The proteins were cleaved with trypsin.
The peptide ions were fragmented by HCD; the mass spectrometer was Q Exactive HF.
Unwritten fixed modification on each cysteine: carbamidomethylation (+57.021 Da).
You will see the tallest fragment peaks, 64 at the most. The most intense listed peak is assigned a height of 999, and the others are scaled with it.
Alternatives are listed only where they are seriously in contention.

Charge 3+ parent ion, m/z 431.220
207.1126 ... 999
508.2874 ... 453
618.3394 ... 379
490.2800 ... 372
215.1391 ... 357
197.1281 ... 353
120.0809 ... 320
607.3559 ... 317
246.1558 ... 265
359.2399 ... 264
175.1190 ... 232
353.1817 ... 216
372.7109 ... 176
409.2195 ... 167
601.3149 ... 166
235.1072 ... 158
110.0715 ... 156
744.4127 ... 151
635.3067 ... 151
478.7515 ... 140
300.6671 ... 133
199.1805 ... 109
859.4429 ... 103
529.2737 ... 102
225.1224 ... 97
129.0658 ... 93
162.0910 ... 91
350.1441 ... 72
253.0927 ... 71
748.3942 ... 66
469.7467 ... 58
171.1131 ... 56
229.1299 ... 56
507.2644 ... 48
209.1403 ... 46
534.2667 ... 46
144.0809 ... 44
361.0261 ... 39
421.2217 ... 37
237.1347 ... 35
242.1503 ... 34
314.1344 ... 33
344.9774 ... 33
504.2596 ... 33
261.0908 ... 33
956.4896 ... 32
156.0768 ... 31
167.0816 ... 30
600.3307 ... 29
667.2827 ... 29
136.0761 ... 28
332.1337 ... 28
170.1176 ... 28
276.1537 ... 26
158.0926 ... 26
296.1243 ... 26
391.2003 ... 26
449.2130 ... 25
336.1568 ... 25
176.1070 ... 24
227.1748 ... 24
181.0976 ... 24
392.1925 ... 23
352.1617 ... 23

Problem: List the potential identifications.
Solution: SFTPDHVVYAR
ID confidence: high
Other possibilities: none

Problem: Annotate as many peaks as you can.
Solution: 110.0715 (H immonium); 120.0809 (F immonium); 136.0761 (Y immonium); 158.0926 (y1-NH3); 175.1190 (y1); 207.1126 (a2); 209.1403 (internal-HV-CO); 229.1299 (y2-NH3); 235.1072 (b2); 237.1347 (internal-HV); 246.1558 (y2); 253.0927 (internal-DH); 296.1243 (internal-TPD-H2O); 314.1344 (internal-TPD); 336.1568 (b3); 350.1441 (internal-PDH); 352.1617 (internal-DHV); 372.7109 (y6++); 392.1925 (y3-NH3); 409.2195 (y3); 421.2217 (y7-H2O++); 449.2130 (internal-PDHV); 469.7467 (y8-H2O++); 478.7515 (y8++); 490.2800 (y4-H2O); 508.2874 (y4); 529.2737 (y9++); 607.3559 (y5); 667.2827 (b6-H2O); 744.4127 (y6); 859.4429 (y7); 956.4896 (y8)